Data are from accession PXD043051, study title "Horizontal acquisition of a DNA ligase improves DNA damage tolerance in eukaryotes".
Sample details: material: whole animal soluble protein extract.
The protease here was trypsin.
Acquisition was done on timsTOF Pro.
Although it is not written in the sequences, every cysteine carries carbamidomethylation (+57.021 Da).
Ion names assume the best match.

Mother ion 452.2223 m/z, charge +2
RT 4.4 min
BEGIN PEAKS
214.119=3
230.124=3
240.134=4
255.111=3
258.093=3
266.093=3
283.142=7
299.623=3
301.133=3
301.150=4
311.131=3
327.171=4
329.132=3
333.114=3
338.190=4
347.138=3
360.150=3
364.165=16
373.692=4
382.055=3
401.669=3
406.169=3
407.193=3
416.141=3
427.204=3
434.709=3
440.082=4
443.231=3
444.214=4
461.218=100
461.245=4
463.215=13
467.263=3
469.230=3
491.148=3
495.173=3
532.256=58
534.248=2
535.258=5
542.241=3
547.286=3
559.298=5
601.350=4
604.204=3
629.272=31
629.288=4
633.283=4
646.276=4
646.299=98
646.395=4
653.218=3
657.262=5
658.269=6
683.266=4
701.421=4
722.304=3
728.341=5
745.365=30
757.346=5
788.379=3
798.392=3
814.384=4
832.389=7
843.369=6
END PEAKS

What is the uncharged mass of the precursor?
902.430 Da [(m/z − 1.00728) × 2].

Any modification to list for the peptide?
None to report.

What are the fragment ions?
214.119 int. VN | 240.134 b_3-18 | 258.093 int. PC | 283.142 int. NAP | 301.150 int. SVN | 347.138 y_3-17 | 364.165 y_3 | 461.218 y_4 | 532.256 y_5 | 629.272 y_6-17 | 646.299 y_6 | 728.341 y_7-17 | 745.365 y_7 | 814.384 y_8-18

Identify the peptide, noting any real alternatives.
  ASVNAPCGK, 99%

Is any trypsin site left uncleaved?
Count: 0.

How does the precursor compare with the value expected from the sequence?
+2.3 ppm, based on a calculated m/z of 452.2213.